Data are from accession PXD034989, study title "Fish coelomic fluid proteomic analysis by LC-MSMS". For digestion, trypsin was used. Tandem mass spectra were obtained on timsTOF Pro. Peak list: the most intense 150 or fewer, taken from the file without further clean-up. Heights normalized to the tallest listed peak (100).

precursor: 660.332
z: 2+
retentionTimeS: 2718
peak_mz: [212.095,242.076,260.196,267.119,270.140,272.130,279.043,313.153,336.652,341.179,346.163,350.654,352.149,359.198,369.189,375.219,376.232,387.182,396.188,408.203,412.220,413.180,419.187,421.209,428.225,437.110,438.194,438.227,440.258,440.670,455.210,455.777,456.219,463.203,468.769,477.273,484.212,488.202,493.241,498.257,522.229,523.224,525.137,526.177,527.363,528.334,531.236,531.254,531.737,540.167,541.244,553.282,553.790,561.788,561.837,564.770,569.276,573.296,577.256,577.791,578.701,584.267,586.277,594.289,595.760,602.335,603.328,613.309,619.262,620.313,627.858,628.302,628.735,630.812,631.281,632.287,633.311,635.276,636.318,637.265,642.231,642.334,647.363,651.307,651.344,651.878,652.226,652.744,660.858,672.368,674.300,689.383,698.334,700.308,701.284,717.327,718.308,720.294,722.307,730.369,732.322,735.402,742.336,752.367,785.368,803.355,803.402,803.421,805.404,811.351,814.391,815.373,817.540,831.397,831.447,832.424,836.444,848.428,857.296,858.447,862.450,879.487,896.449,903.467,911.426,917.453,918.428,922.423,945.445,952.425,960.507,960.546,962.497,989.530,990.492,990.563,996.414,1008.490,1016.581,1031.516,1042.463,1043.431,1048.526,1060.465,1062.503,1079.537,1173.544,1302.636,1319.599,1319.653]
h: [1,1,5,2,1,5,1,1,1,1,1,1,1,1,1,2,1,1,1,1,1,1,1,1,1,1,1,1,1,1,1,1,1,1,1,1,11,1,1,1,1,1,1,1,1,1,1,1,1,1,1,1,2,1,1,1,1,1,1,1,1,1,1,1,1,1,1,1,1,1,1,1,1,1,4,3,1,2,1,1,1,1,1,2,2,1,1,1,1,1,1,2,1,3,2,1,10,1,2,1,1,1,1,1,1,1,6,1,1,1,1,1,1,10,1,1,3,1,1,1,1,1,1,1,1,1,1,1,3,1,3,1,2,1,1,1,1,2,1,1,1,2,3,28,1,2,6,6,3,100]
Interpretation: RDPDFSINDLK - very strong
Modifications: none
Elemental formula: C57H90N16O20
Calculated mass: 1318.6517 Da
Matched intensity: 62%
Bond coverage: 9 of 10
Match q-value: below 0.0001
From protein: Serotransferrin (TF, Q8JHD1)
Residues: 108-118
Order not fixed by the main ion series: R1-D2
Fragment annotation: precursor = 1319.65, b9 = 1060.47, b4 = 484.21, b6 = 718.31, b7 = 831.40, b10 = 1173.54, a7 = 803.40, b2 = 272.13, y2 = 260.20, b5 = 631.28, b6-H2O = 700.31, y9 = 1048.53, b8 = 945.45, y7 = 836.44, b5 isotope = 632.29, b9-NH3 = 1043.43, y6 = 689.38, y3 = 375.22, b6-NH3 = 701.28, a4 = 456.22, y9-NH3 = 1031.52, b9-H2O = 1042.46, b6-H2O²⁺ = 350.65, b9-NH3²⁺ = 522.23, b3 = 369.19